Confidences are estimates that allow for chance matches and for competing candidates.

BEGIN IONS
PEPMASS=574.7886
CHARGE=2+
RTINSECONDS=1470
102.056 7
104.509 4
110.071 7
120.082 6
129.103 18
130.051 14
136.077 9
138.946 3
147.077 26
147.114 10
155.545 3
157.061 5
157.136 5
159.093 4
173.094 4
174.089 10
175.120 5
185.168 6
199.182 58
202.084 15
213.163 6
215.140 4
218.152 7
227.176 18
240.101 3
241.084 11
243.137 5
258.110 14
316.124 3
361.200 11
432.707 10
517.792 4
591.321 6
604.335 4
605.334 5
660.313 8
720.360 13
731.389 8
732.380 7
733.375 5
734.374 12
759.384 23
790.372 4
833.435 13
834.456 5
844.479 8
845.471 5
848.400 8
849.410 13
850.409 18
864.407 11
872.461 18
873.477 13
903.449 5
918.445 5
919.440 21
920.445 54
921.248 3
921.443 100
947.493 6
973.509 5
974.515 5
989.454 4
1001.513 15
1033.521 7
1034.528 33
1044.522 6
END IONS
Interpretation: NSNLEEMIAK
Match confidence: 0.90
Next best: nothing close
Modifications: none | Chemical formula: C47H81N13O18S | Calculated mass: 1147.5543 Da | Mass error: +7.2 ppm | Cleavages seen: 7 of 9 | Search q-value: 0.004 | Specificity: one end was not made by the enzyme | Residues whose order the peaks leave open: E6-I8
Fragment matches:
147.114: y1
218.152: y2
591.321: y5
720.360: y6
833.435: y7
947.493: y8
1034.528: y9
202.084: b2
316.124: b3
129.103: y1-H2O
174.089: a2
102.056: imm(E)

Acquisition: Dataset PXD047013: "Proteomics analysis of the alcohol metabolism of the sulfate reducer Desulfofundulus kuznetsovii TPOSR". Organism(s): Desulfofundulus sp. TPOSR. The sample: strain: TPOSR (DSM 110707); genome: GCF_011393055.1; material: cells; treatment: methanol (20 mM) as electron donor; time: mid-exponential phase. Proteins were cut into peptides with trypsin. Acquired on Orbitrap Exploris 480 with HCD.